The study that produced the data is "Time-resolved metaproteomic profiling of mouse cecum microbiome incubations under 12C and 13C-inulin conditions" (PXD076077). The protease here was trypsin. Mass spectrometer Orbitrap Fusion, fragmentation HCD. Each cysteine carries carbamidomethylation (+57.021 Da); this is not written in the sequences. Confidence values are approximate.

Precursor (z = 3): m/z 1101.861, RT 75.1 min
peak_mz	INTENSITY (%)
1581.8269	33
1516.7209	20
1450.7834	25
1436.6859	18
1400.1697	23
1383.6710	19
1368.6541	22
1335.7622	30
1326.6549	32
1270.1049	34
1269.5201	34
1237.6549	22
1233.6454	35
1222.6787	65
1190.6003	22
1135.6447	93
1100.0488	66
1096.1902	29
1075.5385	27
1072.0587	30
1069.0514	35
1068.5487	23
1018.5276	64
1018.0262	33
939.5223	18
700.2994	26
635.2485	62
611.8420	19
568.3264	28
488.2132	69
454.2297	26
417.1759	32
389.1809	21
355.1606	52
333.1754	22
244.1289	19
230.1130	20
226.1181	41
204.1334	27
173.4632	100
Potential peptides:
#1 QTGFAM[+15.9949]LCETNPQEVMDLSPVAHLATIEGK (confidence 90%)
Modified residues: oxidation on M6 | Elemental formula: C141H227N37O48S3 | Calculated monoisotopic mass: 3302.5621 Da | Cleavages seen: 13 of 29 | Precursor neutral mass: 3302.561 Da
Annotation: y2 204.1334, y3 333.1754, y9 939.5223, y11 1135.6447, y11^2+ 568.3264, y12 1222.6787, y12^2+ 611.8420, y13 1335.7622, y14 1450.7834, y15 1581.8269, y19^2+ 1018.0262, y23^2+ 1270.1049, y24^2+ 1326.6549, y25^2+ 1400.1697, b2 230.1130, b11 1269.5201, b4-NH3 417.1759, b5-NH3 488.2132, b6-NH3 635.2485, parent-NH3^3+ 1096.1902, internal PQ 226.1181, internal PQE 355.1606, internal PQEV 454.2297, internal PQEVMD 700.2994, y19^2+ isotope 1018.5276